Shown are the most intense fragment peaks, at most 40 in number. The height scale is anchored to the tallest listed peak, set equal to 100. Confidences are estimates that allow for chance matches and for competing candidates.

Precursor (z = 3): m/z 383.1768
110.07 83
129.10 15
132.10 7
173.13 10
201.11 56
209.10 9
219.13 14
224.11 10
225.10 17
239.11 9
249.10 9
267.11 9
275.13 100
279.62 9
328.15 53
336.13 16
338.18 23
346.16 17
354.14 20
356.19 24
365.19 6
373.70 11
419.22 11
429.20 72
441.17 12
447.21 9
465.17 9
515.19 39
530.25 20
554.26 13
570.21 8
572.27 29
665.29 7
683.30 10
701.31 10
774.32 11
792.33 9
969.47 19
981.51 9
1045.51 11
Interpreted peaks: {"132.10": "y1", "219.13": "y2", "356.19": "y3", "572.27": "y5", "701.31": "y6", "275.13": "b2", "346.16": "b3", "447.21": "b4", "224.11": "b4++", "792.33": "b7", "338.18": "y3-H2O", "554.26": "y5-H2O", "683.30": "y6-H2O", "328.15": "b3-H2O", "429.20": "b4-H2O", "279.62": "b5-H2O++", "774.32": "b7-H2O", "419.22": "a4", "209.10": "internal HA", "225.10": "internal HS", "239.11": "internal EH-CO", "249.10": "internal EH-H2O", "267.11": "internal EH", "336.13": "internal SEH-H2O", "354.14": "internal SEH", "441.17": "internal SEHS", "110.07": "immonium H"}
Likeliest peptide: HHATESEHSL
Match confidence: 99%
Modified residues: none; Theoretical neutral mass: 1146.5054 Da; Explained intensity: 74%; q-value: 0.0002; Protein's organism: Homo sapiens; Residues the ladder does not order: S6-E7

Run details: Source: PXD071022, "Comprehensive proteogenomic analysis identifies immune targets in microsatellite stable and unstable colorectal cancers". Organism of origin: Homo sapiens. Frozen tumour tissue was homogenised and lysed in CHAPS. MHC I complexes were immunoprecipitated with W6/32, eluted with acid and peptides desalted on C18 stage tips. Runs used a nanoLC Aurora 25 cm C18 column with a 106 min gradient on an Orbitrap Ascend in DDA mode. The spectra come from peptides that were not subjected to protease digestion. Acquired on Orbitrap Ascend.